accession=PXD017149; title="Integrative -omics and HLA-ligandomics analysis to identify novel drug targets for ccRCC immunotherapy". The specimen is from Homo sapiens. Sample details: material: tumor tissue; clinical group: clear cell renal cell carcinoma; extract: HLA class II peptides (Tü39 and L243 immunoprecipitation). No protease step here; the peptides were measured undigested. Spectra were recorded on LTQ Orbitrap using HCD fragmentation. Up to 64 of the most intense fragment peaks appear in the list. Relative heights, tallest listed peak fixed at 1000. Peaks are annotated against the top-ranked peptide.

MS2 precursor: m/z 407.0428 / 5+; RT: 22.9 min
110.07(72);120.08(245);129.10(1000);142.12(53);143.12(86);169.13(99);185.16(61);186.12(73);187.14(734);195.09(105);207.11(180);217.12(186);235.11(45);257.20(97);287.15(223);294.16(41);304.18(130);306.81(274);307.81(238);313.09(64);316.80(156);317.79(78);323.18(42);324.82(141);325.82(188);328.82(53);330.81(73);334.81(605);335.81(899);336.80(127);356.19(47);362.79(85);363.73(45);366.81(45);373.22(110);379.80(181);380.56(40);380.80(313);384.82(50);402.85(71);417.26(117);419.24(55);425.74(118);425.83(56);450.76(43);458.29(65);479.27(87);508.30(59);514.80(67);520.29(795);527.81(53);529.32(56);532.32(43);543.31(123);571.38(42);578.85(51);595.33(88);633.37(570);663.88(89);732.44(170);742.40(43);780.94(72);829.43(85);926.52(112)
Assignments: y2 = 217.12, y3 = 373.22, y4 = 520.29, y5 = 633.37, y6 = 732.44, y8 = 926.52, y9++ = 527.81, y12++ = 663.88, y14++ = 780.94, y3-NH3 = 356.19, a2 = 187.14, internal GHV = 294.16, internal KGH = 323.18, internal LFR = 417.26, imm H = 110.07, imm F = 120.08
What it could be:
* TIKKSFSGKKGHVLFRPT, 0.99
Formula: C94H155N27O23
Mass error: -0.6 ppm
Backbone bonds with an ion: 9 of 17
From protein: Inter-alpha-trypsin inhibitor heavy chain H1 (ITIH1, P19827)
Location: 220-237
Order not fixed by the main ion series: T1-K4, S5-F6, S7-K9, G11-H12, P17-T18